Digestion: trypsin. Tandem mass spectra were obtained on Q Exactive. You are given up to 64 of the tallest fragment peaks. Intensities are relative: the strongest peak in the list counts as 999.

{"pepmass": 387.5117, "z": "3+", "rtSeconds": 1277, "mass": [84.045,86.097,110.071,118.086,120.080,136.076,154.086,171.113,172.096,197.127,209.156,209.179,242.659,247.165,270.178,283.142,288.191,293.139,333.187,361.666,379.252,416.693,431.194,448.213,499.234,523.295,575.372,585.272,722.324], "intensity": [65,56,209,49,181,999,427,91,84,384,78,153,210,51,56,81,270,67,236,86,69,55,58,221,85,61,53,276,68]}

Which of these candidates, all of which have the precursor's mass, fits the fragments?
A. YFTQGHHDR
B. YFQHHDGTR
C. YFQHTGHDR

B fits best.

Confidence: 99%
Interpreted peaks:
84.045 Imm-Q-NH3
110.071 Imm-H
120.080 Imm-F
136.076 Imm-Y
283.142 a2
293.139 y5^2+
333.187 y3
361.666 y6^2+
416.693 y7-H2O^2+
448.213 y4
499.234 y8^2+
585.272 y5
722.324 y6